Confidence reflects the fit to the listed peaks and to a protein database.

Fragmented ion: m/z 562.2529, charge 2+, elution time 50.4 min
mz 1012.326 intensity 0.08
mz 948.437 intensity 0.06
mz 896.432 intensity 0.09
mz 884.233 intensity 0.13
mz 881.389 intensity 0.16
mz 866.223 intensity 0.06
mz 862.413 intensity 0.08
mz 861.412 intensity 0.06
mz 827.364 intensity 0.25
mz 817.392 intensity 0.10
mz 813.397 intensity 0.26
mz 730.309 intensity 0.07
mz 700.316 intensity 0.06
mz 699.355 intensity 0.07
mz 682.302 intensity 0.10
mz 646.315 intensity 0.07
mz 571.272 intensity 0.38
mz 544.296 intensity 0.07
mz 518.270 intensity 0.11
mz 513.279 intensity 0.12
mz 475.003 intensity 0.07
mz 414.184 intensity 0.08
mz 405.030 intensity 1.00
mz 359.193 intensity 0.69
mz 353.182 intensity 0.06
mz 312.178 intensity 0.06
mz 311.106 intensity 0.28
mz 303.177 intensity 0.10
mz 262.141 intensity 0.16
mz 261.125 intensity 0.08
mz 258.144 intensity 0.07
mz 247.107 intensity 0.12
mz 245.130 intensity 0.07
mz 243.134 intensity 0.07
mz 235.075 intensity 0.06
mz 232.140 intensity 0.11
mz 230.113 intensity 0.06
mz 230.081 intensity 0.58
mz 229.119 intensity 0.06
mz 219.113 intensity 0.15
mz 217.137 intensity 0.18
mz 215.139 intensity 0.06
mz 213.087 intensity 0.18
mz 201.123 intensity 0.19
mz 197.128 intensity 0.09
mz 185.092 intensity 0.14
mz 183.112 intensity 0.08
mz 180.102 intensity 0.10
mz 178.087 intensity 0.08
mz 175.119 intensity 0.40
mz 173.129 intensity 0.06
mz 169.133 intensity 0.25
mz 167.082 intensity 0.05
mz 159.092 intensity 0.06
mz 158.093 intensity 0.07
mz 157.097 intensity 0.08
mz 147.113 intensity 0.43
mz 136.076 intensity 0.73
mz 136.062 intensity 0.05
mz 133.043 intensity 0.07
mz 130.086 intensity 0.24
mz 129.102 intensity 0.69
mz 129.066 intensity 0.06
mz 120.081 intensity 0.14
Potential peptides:
1) YM(ox)LEPDPDK - 99%
Chemical formula: C49H74N10O18S
Monoisotopic mass: 1122.4903 Da
Mass error: +0.8 ppm
Share of listed intensity explained: 39%
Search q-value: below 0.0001
Source protein: AP2-associated protein kinase 1 (AAK1, Q2M2I8)
Residues: 292-300
Taxon: Homo sapiens
Observed mass: 1122.491 Da
Marked peaks: 147.113 y1, 262.141 y2, 359.193 y3, 571.272 y5, 700.316 y6, 813.397 y7, 311.106 b2, 129.102 y1-H2O, 130.086 y1-NH3, 682.302 y6-H2O, 896.432 y8-CH4SO, 247.107 b2-CH4SO, 136.076 immonium Y

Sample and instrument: organism=Homo sapiens. Conditions of this sample: strain: MOLM-14; material: cells; genotype: NRAS G12C; extract: multiplexed kinase inhibitor bead enrichment. Digestion: trypsin. Data were collected with HCD fragmentation on Q Exactive HF.